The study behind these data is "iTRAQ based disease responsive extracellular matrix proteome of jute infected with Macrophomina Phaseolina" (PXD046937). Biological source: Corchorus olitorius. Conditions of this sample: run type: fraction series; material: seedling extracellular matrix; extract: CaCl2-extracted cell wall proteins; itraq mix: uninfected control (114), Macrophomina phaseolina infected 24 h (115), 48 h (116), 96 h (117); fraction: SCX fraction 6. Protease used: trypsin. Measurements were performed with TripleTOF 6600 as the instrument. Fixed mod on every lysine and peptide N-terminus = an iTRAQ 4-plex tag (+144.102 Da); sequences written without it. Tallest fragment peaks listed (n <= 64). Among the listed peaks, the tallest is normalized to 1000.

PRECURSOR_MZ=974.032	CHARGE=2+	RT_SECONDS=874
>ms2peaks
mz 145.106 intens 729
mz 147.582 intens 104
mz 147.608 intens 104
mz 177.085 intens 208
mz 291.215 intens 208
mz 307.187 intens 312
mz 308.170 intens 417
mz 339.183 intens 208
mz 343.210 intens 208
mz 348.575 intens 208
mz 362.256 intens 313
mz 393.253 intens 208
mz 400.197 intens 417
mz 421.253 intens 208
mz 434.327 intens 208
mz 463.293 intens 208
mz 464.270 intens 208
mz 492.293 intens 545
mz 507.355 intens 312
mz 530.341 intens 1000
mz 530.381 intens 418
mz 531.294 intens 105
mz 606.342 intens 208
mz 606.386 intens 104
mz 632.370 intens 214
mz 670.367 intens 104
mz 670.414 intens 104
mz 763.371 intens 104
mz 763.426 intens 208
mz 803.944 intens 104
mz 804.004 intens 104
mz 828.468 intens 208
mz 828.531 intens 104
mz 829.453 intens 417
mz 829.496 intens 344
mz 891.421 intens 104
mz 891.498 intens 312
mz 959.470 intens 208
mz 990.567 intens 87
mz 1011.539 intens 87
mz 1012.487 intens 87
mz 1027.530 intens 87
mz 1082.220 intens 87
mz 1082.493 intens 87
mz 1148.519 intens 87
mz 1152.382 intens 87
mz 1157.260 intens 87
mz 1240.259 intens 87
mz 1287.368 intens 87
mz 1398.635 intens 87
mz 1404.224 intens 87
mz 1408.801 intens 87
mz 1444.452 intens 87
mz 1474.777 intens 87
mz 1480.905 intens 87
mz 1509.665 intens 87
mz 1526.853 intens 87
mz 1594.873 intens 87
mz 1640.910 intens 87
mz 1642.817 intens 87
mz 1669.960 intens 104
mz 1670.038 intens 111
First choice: YIAVGNEVQPSDPAAK, probability 0.99
Mods: only the fixed ones; Molecular formula: C81[13C]6H139N21[15N]2O27; Calculated monoisotopic mass: 1946.0353 Da; Matched intensity: 38%; From protein: glucan endo-1,3-beta-D-glucosidase (COLO4_21320, A0A1R3IU39); Observed mass: 1946.049 Da
Peaks accounted for:
291.215 → y1 +K
362.256 → y2 +A
530.341 → y4 +PA
829.453 → y7 +PSD
1526.853 → y14
308.170 → b1 +Y
421.253 → b2 +I
492.293 → b3 +A
891.498 → b7
990.567 → b8 +V
393.253 → a2
145.106 → tag ion